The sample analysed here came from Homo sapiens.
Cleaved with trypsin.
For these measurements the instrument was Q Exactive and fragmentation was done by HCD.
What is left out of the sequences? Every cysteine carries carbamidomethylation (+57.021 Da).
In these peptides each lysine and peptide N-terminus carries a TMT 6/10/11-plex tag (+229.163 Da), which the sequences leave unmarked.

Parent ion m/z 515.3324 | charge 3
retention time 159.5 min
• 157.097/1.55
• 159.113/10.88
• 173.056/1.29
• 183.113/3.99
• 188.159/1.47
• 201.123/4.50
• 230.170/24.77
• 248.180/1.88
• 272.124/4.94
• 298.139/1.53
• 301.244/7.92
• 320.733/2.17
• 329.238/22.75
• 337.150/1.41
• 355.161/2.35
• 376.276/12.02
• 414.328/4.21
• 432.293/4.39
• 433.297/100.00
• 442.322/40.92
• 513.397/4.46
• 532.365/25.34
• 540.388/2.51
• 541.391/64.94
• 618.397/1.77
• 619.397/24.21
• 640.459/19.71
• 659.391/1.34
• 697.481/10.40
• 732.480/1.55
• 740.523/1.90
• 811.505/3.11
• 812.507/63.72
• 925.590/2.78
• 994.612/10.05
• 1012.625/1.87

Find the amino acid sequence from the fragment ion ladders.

The precursor has m/z 515.3324 and charge 3+, which gives a neutral mass of 1542.975 Da.

Reading from the C-terminal end, the y series starts at water plus a proton (19.018):
y1 376.276: +357.258 = K(+229.16)
y2 433.297: +57.021 = G
y3 532.365: +99.068 = V
y4 619.397: +87.032 = S
y5 732.480: +113.083 = L/I
Interval from the last y ion to the full peptide (MH+): 811.50 = a stretch that the mass alone does not identify

b ions: N-terminus first, starting mass one proton (1.007):
b1 329.238: +328.231 = V with the terminal +229.16
b2 442.322: +113.084 = L/I
b3 541.391: +99.069 = V
b4 640.459: +99.068 = V
b5 697.481: +57.022 = G
b6 812.507: +115.026 = D
b7 925.590: +113.083 = L/I
b8 1012.625: +87.035 = S
Interval from the last b ion to the full peptide (MH+ less H2O): 513.35 = a gap, perhaps K(+229.16) + R

The matched sequence, VIVVGDLSVGK, has a theoretical mass of 1542.975 Da. The steps do not tell L from I, so the letters chosen there are not shown by the ladders.

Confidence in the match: very strong, 99%
Assignments:
157.097 int. VG
173.056 int. GD
183.113 int. LS-H2O
201.123 int. LS
230.170 cleaved tag
272.124 int. VGD
301.244 a1
329.238 b1
376.276 y1
414.328 a2
433.297 y2
442.322 b2
513.397 a3
532.365 y3
541.391 b3
619.397 y4
640.459 b4
697.481 b5
732.480 y5
812.507 b6
925.590 b7
994.612 b8-H2O
1012.625 b8